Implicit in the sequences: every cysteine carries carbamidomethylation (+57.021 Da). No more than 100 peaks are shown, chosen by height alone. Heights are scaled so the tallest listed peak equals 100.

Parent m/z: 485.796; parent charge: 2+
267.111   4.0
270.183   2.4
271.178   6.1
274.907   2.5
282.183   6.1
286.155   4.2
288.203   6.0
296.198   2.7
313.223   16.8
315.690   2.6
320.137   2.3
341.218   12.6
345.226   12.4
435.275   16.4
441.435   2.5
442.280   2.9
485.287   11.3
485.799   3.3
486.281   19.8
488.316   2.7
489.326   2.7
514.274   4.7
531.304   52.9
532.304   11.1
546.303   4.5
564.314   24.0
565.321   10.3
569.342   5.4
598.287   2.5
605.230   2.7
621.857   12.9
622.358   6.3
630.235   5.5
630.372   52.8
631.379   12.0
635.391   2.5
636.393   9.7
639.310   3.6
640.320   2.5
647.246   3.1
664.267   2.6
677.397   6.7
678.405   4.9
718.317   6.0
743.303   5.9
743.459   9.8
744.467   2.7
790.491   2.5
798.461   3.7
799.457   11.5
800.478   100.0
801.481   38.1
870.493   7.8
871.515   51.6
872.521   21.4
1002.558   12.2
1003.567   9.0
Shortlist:
1. VAGLVWGLR	99%
Formula: C46H75N13O10; Theoretical neutral mass: 969.5760 Da; Share of listed intensity explained: 63%; Backbone bonds with an ion: 7 of 8; Source protein: Phenylalanine--tRNA ligase beta subunit (pheT, Q1D6D9); Taxon: Myxococcus xanthus; Precursor neutral mass: 969.577 Da
Fragment ions: 270.183 int. GLV | 271.178 y2-NH3 | 286.155 int. VW | 288.203 y2 | 313.223 a4 | 315.690 y5++ | 341.218 b4 | 345.226 y3 | 485.799 precursor++ | 514.274 y4-NH3 | 531.304 y4 | 532.304 y4 iso1 | 630.372 y5 | 631.379 y5 iso1 | 743.459 y6 | 744.467 y6 iso1 | 800.478 y7 | 801.481 y7 iso1 | 871.515 y8 | 872.521 y8 iso1

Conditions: The biological material was derived from Myxococcus xanthus DK 1622. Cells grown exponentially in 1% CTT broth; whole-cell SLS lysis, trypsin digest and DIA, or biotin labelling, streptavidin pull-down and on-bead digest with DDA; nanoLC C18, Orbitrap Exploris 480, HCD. The sample: strain: DK1622 background; material: cells. The enzyme used for digestion was trypsin. The instrument was Orbitrap Exploris 480, and the fragmentation method was HCD.